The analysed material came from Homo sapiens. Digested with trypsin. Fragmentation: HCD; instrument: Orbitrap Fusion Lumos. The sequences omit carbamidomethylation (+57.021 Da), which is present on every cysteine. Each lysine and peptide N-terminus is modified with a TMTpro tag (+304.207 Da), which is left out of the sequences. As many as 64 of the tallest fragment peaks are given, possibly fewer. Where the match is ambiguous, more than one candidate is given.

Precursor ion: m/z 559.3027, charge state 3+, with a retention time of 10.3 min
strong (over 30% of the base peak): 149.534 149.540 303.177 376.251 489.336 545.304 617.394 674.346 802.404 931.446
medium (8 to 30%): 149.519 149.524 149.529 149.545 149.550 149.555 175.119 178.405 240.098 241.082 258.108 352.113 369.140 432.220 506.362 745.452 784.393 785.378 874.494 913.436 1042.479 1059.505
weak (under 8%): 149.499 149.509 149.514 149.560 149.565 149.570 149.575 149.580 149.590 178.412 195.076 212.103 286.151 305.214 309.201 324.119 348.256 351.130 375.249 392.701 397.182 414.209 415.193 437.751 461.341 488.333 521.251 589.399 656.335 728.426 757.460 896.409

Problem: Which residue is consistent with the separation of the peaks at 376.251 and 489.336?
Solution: They sit 113.085 apart, and that matches leucine or isoleucine (L/I) (residue mass 113.084).

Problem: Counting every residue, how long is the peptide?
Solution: 11 residues in total.

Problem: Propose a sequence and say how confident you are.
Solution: ALQQEQEIEQR
Estimated confidence: near certain, 99%

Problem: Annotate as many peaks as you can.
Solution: 175.12 y1 | 240.10 internal-QE-H2O | 258.11 internal-QE | 286.15 y2-NH3 | 303.18 y2 | 305.21 cleaved tag | 348.26 a1 | 376.25 b1 | 392.70 y6-H2O 2+ | 414.21 y3-H2O | 415.19 y3-NH3 | 432.22 y3 | 461.34 a2 | 489.34 b2 | 521.25 y8-H2O 2+ | 545.30 y4 | 589.40 a3 | 617.39 b3 | 656.34 y5-H2O | 674.35 y5 | 728.43 b4-NH3 | 745.45 b4 | 784.39 y6-H2O | 785.38 y6-NH3 | 802.40 y6 | 874.49 b5 | 913.44 y7-H2O | 931.45 y7 | 1042.48 y8-NH3 | 1059.51 y8